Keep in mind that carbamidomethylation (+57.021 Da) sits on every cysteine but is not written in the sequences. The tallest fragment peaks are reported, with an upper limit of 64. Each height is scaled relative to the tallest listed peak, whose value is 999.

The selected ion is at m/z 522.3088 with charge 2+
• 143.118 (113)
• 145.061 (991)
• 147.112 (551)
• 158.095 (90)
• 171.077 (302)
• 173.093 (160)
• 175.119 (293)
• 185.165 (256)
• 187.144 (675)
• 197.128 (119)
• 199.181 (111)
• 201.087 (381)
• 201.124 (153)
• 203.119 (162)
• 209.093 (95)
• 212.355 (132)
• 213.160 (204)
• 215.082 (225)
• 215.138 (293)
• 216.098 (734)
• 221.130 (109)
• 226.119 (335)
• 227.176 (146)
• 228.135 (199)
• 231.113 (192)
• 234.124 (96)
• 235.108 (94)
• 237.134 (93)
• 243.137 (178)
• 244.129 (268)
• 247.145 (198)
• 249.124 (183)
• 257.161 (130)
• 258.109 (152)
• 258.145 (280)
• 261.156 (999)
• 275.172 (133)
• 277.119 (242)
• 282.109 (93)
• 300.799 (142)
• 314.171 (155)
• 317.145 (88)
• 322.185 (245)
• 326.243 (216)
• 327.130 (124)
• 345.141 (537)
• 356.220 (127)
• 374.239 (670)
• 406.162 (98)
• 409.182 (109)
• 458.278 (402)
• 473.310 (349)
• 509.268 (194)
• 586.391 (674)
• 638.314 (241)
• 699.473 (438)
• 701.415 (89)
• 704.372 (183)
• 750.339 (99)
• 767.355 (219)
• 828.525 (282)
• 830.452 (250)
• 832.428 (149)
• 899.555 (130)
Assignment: SGAEILVINK
Confidence in the match: 99%
Chemical formula: C46H82N12O15 | Theoretical neutral mass: 1042.6023 Da | Precursor error: +0.8 ppm | Explained intensity: 55% | Residues whose order the peaks leave open: S1-G2
Peak labels:
261.156 → y(2)
145.061 → b(2)
216.098 → b(3)
586.391 → y(5)
374.239 → y(3)
147.112 → y(1)
345.141 → b(4)
699.473 → y(6)
201.087 → AE internal
473.310 → y(4)
828.525 → y(7)
244.129 → y(2)-NH3
185.165 → LV-CO internal
326.243 → ILV internal
213.160 → LV internal
228.135 → IN internal
173.093 → AE-CO internal
314.171 → AEI internal
258.109 → GAE internal
227.176 → IL internal
899.555 → y(8)
356.220 → EIL internal
327.130 → b(4)-H2O
199.181 → IL-CO internal
317.145 → a(4)

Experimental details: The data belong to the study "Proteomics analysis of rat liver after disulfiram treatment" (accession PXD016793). The biological material was derived from Rattus norvegicus. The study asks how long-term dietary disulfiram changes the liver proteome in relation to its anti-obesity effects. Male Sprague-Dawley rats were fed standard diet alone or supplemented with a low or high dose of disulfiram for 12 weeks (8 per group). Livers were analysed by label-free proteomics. Experimental condition: strain: Sprague-Dawley; material: liver; treatment: none (standard diet alone); dose: 0 mg/kg body weight; medium: standard diet; time: 12 weeks. Protein cleavage by trypsin. The instrument in this experiment was Q Exactive; ions were fragmented by HCD.